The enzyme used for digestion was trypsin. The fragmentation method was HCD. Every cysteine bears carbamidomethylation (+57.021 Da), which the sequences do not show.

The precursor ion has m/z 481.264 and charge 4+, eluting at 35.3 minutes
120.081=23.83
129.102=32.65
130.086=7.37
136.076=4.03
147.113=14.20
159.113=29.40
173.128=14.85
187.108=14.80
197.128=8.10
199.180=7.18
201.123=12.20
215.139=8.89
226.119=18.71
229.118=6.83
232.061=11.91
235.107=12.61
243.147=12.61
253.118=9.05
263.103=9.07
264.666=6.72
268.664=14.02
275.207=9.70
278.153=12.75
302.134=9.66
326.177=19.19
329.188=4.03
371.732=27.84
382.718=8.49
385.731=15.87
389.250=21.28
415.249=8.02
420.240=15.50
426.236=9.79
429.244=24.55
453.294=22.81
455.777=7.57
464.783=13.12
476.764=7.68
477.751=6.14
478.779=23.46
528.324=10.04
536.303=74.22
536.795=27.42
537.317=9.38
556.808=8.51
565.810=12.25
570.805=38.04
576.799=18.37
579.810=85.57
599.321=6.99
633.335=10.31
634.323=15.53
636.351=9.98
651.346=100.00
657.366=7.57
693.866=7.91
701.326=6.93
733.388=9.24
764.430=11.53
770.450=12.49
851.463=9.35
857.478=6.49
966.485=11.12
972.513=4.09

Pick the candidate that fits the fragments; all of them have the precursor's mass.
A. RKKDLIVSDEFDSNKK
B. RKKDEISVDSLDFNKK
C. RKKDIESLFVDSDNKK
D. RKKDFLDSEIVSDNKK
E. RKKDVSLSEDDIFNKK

B fits best.

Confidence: 0.99
Peak labels: 651.346 [y5], 579.810 [b10^2], 570.805 [b10-H2O^2], 129.102 [y1-H2O], 159.113 [internal SV-CO], 429.244 [b7^2], 120.081 [Imm-F], 478.779 [b8^2], 389.250 [y3], 326.177 [y5^2], 576.799 [y10^2], 385.731 [b6^2], 634.323 [y5-NH3], 420.240 [b7-H2O^2], 173.128 [internal IS-CO], 187.108 [internal SV], 147.113 [y1], 268.664 [y4^2], 235.107 [internal DF-CO], 243.147 [internal NK], 770.450 [b6], 201.123 [internal IS], 764.430 [y6], 966.485 [y8], 633.335 [y11^2], 528.324 [b4], 636.351 [b11^2], 426.236 [y7^2], 275.207 [y2], 302.134 [internal SVD], 851.463 [y7], 263.103 [internal DF], 382.718 [y6^2], 693.866 [b12^2], 476.764 [prec-H2O^4], 657.366 [b5], 130.086 [y1-NH3], 229.118 [internal LD], 264.666 [b4^2], 857.478 [b7], 329.188 [b5^2]